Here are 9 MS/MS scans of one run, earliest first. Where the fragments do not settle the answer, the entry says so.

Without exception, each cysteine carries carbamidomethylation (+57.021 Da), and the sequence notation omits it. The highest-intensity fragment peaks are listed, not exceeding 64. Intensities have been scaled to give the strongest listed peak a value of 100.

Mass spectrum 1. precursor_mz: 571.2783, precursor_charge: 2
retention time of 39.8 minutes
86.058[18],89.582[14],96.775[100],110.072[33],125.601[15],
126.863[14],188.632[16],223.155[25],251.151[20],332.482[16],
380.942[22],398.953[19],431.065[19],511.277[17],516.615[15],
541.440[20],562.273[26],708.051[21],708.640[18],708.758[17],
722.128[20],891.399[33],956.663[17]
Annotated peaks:
- 891.399: y7
- 251.151: b2
- 223.155: a2
- 562.273: p-H2O(2+)
- 110.072: H immonium
Possible sequences:
1. HLTDEEIER, probability 60%
2. something unlisted, probability 40%
Precursor neutral mass: 1140.542 Da

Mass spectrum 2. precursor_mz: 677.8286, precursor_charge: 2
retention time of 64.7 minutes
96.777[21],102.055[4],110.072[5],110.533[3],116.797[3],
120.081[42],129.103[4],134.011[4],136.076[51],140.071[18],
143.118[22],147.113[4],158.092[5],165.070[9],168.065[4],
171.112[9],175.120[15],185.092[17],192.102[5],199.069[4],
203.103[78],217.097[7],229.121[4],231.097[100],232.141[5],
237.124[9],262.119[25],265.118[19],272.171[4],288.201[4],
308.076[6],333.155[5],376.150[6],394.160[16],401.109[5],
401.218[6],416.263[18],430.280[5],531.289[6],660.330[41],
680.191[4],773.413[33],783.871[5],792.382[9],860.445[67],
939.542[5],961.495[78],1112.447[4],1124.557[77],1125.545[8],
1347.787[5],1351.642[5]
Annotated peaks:
- 175.120: y1
- 416.263: y3
- 531.289: y4
- 660.330: y5
- 773.413: y6
- 860.445: y7
- 961.495: y8
- 1124.557: y9
- 231.097: b2
- 394.160: b3
- 158.092: y1-NH3
- 376.150: b3-H2O
- 203.103: a2
- 237.124: internal YT-CO
- 265.118: internal YT
- 102.055: E immonium
- 136.076: Y immonium
Possible sequences:
1. TEYTSIEDLQR, probability 99%
PTMs: none
Theoretical neutral mass: 1353.6412 Da
Precursor neutral mass: 1353.643 Da
Stretches of unproven order: T1-E2, L9-Q10

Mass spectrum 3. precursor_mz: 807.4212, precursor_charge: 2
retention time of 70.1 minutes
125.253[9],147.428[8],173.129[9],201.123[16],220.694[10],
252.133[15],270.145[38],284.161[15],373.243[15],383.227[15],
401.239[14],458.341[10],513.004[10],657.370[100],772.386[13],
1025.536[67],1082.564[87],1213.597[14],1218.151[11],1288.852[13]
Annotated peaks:
- 657.370: y5
- 772.386: y6
- 1025.536: y9
- 1082.564: y10
- 1213.597: y11
- 201.123: b2
- 401.239: b4
- 270.145: b3-H2O
- 383.227: b4-H2O
- 173.129: a2
- 373.243: a4
Possible sequences:
1. VTSLMGPGVDPHLYK, probability 90%
PTMs: none
Theoretical neutral mass: 1612.8283 Da
Precursor neutral mass: 1612.828 Da
Stretches of unproven order: V1-T2, S3-L4, P7-V9, P11-K15

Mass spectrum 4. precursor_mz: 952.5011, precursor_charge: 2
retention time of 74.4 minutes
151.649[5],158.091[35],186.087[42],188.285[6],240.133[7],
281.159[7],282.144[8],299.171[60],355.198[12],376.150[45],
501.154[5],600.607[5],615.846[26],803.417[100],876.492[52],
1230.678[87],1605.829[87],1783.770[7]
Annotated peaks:
- 876.492: y8
- 1230.678: y11
- 615.846: y11(2+)
- 1605.829: y14
- 803.417: y14(2+)
- 186.087: b2
- 299.171: b3
- 281.159: b3-H2O
- 282.144: b3-NH3
- 158.091: a2
- 355.198: internal PEK
- 376.150: internal PYD
Possible sequences:
1. NAIPYDPEKPFVTSGIR, probability 90%
PTMs: none
Theoretical neutral mass: 1902.9840 Da
Precursor neutral mass: 1902.988 Da
Stretches of unproven order: N1-A2, P4-D6, P7-K9, P10-R17

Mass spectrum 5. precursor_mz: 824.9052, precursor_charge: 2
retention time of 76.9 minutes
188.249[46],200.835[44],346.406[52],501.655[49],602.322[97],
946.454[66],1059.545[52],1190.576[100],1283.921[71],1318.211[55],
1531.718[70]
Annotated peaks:
- 946.454: y8
- 1059.545: y9
- 1190.576: y10
Possible sequences:
1. IDMVMINNNNTELK, probability 60%
2. something unlisted, probability 40%
Precursor neutral mass: 1647.796 Da

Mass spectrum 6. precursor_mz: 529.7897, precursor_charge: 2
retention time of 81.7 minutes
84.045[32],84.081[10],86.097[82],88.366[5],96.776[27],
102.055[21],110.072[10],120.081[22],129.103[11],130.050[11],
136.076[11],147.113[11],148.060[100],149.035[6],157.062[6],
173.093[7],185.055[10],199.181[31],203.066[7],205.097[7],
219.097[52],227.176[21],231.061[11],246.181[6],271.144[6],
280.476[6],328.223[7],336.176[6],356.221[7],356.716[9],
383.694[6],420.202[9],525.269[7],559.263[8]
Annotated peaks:
- 148.060: y1
- 219.097: y2
- 227.176: b2
- 328.223: b3
- 130.050: y1-H2O
- 199.181: a2
- 173.093: internal TA
- 84.045: E-H2O immonium
- 86.097: L/I immonium
- 102.055: E immonium
Possible sequences:
1. LLTALEAGAAE, probability 90%
PTMs: none
Theoretical neutral mass: 1057.5655 Da
Precursor neutral mass: 1057.565 Da
Stretches of unproven order: A4-A9

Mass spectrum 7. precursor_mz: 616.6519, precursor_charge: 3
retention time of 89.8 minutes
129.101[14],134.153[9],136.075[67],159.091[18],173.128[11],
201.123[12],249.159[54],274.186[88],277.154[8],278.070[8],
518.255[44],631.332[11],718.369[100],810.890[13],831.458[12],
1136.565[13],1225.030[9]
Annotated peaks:
- 274.186: y2
- 518.255: y4
- 718.369: y6
- 831.458: y7
- 277.154: b2
- 249.159: a2
- 173.128: internal IS-CO
- 201.123: internal IS
- 136.075: Y immonium
Possible sequences:
1. YIPLQEDGTISLEDVR, probability 90%
PTMs: none
Theoretical neutral mass: 1846.9313 Da
Precursor neutral mass: 1846.934 Da
Stretches of unproven order: Y1-I2, P3-T9, S11-L12, E13-D14, V15-R16

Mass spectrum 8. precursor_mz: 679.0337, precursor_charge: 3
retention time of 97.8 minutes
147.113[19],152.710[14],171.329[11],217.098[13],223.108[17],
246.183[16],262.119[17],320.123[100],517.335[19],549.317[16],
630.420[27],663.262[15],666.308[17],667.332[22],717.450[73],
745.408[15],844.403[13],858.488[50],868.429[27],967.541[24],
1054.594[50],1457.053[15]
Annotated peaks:
- 147.113: y1
- 246.183: y2
- 517.335: y5
- 630.420: y6
- 717.450: y7
- 967.541: y9
- 745.408: y14(2+)
- 858.488: y16(2+)
- 320.123: b3
- 868.429: b8
Possible sequences:
1. DGFLLAHNISSYSLTAVVK, probability 99%
PTMs: none
Theoretical neutral mass: 2034.0786 Da
Precursor neutral mass: 2034.079 Da
Stretches of unproven order: D1-F3, A6-N8, I9-S10, S11-Y12, T15-V17

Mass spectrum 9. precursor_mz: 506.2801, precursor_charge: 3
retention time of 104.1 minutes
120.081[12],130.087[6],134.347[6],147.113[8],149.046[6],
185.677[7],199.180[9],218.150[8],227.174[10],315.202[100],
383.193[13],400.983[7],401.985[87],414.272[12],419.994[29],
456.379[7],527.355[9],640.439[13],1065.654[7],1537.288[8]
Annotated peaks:
- 147.113: y1
- 218.150: y2
- 315.202: y3
- 414.272: y4
- 527.355: y5
- 640.439: y6
- 130.087: y1-NH3
- 383.193: b4-H2O
- 199.180: internal LL-CO
- 227.174: internal LL
- 120.081: F immonium
Possible sequences:
1. EGLTFDDVLLVPAK, probability 90%
PTMs: none
Theoretical neutral mass: 1515.8185 Da
Precursor neutral mass: 1515.818 Da
Stretches of unproven order: E1-V8

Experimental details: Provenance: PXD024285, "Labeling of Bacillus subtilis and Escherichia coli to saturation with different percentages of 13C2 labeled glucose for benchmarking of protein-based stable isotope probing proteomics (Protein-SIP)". Organisms in this study: Escherichia coli and Bacillus subtilis subsp. subtilis 6051-HGW. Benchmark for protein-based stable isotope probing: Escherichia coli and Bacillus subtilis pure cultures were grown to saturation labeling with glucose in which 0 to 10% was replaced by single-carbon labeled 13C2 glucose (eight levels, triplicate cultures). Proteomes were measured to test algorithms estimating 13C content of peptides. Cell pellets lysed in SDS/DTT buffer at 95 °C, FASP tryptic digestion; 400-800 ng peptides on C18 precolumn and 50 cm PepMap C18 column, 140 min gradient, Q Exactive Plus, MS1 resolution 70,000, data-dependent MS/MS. Sample details: strain: ATCC 6051; material: cells; medium: Bacillus minimal medium with glucose; treatment: glucose-2-13C labeling; dose: 0% 13C2 glucose (natural abundance). Enzyme: trypsin. Instrument = Q Exactive Plus; fragmentation = HCD.